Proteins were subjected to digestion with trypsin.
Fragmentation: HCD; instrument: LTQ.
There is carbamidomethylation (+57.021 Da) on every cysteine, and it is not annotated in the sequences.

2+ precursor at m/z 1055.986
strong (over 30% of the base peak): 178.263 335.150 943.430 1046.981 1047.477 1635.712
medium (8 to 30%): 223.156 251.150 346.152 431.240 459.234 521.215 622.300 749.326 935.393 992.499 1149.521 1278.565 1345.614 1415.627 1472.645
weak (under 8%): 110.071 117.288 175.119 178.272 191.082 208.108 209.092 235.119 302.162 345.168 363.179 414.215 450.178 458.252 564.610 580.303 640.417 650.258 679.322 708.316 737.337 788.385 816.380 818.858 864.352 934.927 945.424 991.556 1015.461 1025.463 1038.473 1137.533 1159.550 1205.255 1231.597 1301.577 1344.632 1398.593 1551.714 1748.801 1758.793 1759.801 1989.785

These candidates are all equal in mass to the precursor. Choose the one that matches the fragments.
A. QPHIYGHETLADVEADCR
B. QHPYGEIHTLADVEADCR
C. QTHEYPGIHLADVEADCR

A, i.e. QPHIYGHETLADVEADCR.

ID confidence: very strong, 99%
Fragment matches: 175.119 (y1), 335.150 (y2), 450.178 (y3), 521.215 (y4), 650.258 (y5), 749.326 (y6), 864.352 (y7), 935.393 (y8), 1149.521 (y10), 1278.565 (y11), 1415.627 (y12), 708.316 (y12++), 1472.645 (y13), 1635.712 (y14), 1748.801 (y15), 943.430 (y16++), 363.179 (b3), 1398.593 (y12-NH3), 208.108 (b2-H2O), 209.092 (b2-NH3), 345.168 (b3-H2O), 346.152 (b3-NH3), 458.252 (b4-H2O), 459.234 (b4-NH3), 622.300 (b5-NH3), 679.322 (b6-NH3), 816.380 (b7-NH3), 945.424 (b8-NH3), 1159.550 (b10-NH3), 1344.632 (b12-H2O), 1345.614 (b12-NH3), 1759.801 (b16-NH3), 1046.981 (parent-H2O++), 1047.477 (parent-NH3++), 223.156 (internal HI-CO), 235.119 (internal PH), 251.150 (internal HI), 414.215 (internal HIY), 110.071 (imm H)